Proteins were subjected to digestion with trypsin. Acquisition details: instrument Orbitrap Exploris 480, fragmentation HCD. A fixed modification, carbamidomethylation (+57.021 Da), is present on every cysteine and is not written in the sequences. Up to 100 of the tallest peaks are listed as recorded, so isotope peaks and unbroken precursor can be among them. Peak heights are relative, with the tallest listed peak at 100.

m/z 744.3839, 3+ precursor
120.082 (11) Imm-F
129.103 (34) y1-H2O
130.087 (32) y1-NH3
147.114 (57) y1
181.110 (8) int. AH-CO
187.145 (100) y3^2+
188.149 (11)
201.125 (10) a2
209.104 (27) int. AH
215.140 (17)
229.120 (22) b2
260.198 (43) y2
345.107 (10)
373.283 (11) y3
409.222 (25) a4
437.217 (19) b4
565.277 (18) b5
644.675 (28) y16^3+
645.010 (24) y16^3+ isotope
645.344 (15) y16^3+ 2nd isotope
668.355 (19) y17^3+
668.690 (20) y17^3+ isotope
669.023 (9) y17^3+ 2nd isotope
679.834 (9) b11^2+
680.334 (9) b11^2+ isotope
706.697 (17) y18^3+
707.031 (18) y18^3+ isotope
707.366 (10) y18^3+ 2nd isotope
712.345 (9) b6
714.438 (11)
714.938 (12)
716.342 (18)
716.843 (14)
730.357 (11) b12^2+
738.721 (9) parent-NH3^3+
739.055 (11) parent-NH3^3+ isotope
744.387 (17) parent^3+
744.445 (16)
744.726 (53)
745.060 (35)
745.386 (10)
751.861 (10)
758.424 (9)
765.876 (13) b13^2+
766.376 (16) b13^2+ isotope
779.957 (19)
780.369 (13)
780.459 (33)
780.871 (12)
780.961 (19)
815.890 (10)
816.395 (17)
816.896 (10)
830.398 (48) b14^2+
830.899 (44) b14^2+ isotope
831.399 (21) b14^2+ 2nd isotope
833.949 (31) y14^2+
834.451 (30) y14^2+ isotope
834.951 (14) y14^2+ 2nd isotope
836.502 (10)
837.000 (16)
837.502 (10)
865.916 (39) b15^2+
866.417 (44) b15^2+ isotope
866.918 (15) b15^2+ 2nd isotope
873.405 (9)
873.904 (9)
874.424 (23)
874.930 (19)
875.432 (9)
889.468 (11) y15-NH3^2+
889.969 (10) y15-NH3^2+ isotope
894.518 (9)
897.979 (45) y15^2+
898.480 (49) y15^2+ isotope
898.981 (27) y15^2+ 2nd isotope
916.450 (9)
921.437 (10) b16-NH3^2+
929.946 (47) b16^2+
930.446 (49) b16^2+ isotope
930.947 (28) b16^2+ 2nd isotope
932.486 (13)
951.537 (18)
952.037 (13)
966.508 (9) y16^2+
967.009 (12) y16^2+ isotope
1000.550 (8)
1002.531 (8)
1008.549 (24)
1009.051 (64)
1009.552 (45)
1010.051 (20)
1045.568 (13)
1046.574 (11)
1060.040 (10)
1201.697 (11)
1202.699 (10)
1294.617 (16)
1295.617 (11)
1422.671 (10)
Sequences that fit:
#1 IDAHQFFERVDTAEAQIIK | secure
Elemental formula: C100H155N27O31 | Calculated mass: 2230.1382 Da | Explained intensity: 62% | Cleavages seen: 14 of 18 | Stretches of unproven order: F7-D11